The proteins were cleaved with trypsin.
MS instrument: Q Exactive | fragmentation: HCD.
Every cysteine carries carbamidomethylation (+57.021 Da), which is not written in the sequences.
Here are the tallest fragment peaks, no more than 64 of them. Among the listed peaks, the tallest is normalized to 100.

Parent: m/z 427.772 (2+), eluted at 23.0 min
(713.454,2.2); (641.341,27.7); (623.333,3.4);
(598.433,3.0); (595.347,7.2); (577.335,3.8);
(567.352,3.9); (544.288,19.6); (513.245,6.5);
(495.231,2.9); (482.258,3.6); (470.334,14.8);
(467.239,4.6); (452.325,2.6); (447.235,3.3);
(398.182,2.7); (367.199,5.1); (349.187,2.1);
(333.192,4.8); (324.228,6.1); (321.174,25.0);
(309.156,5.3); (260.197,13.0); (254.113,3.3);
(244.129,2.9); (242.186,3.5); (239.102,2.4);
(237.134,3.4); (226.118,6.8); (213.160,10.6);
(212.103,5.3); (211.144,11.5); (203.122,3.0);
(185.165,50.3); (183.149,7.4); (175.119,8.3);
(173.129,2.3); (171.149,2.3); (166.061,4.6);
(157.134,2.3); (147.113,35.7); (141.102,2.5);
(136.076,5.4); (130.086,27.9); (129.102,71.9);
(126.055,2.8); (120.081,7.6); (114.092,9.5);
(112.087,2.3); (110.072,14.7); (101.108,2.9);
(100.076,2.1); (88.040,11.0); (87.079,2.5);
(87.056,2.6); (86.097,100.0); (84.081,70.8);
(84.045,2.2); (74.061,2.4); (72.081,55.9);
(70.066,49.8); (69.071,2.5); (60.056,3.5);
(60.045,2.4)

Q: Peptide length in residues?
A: Residues: 7.

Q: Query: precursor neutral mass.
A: The neutral mass is 853.529 Da, from (m/z − 1.00728) × 2.

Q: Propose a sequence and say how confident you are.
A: {"(fo)-IDKPILK": "90%"}

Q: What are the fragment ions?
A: immonium P 70.066, immonium K-NH3 84.081, immonium L/I 86.097, immonium D 88.040, immonium K 101.108, a1 114.092, y1-H2O 129.102, y1-NH3 130.086, y1 147.113, b2-H2O 239.102, y2-H2O 242.186, y2 260.197, int(PIL) 324.228, b3-H2O 367.199, y4-H2O 452.325, y4 470.334, b4 482.258, a5 567.352, b5-H2O 577.335, b5 595.347, y5 598.433, y6 713.454

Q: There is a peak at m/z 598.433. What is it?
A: The signal at m/z 598.433 is annotated y5: the last 5 residues (KPILK), charge 1+.

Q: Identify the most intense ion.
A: The ion observed at m/z 86.097 is immonium L/I. It represents the immonium ion of leucine or isoleucine.